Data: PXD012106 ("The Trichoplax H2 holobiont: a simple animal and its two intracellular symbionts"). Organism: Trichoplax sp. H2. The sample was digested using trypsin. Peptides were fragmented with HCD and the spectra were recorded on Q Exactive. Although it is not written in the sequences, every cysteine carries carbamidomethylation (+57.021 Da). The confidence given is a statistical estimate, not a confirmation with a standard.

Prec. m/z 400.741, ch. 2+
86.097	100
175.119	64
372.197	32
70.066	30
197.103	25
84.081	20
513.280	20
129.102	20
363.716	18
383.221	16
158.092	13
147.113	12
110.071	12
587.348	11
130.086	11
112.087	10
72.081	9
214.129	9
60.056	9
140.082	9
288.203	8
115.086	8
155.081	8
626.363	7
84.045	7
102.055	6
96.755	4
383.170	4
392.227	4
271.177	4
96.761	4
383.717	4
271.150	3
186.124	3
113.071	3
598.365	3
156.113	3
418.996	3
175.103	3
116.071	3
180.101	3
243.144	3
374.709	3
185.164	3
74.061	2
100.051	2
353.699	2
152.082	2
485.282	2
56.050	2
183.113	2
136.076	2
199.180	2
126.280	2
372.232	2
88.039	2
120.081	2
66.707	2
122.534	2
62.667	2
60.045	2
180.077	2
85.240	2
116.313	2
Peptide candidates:
  GRGEIIR 90%
Mods: none
Elemental formula: C33H61N13O10
Backbone bonds with an ion: 5 of 6
Precursor neutral mass: 799.467 Da
Residues the ladder does not order: E4-I5
What each peak is: {"E-H2O immonium": 84.045, "L/I immonium": 86.097, "E immonium": 102.055, "R-NH3 immonium": 112.087, "y1-NH3": 158.092, "y1": 175.119, "b2-NH3": 197.103, "b2": 214.129, "b3": 271.150, "y2-NH3": 271.177, "y2": 288.203, "y6-NH3++": 363.716, "y6++": 372.232, "b4-NH3": 383.170, "parent-NH3++": 392.227, "a5": 485.282, "b5": 513.280, "y5": 587.348, "a6": 598.365, "b6": 626.363}